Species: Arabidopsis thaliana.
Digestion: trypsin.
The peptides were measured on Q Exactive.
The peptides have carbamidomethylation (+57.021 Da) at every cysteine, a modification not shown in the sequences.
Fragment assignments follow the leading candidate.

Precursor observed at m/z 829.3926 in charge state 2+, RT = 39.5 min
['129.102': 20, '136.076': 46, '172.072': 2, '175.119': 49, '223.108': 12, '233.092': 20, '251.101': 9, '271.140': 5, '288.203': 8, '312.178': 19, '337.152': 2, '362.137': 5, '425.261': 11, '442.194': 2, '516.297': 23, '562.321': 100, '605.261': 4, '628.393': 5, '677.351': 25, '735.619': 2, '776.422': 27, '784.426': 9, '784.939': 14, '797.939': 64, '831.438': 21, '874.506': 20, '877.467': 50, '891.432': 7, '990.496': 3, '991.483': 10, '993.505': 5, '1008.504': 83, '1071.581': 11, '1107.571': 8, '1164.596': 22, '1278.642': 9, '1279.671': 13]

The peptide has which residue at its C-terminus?
R = arginine.

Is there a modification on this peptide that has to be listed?
No reportable modification.

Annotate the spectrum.
175.119 y1 +R, 312.178 y2 +H, 425.261 y3 +L, 562.321 y4 +H, 677.351 y5 +D, 776.422 y6 +V, 877.467 y7 +T, 1008.504 y8 +M, 1107.571 y9 +V, 1164.596 y10 +G, 1278.642 y11 +N, 251.101 b2 +YS, 990.496 y8-H2O, 991.483 y8-NH3, 233.092 b2-H2O, 362.137 b3-H2O, 223.108 a2, 172.072 NG internal, 271.140 NGV internal, 136.076 imm(Y)

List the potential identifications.
YSENGVMTVDHLHR
Match confidence: 0.99

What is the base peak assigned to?
The identity of the m/z 562.321 peak is y4: the last 4 residues (HLHR), charge 1+.

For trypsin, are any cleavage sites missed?
No.

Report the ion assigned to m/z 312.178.
m/z 312.178 represents y2, namely the last 2 residues (HR), charge 1+.

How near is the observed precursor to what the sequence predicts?
Calculated m/z 829.3912 implies an error of +1.7 ppm.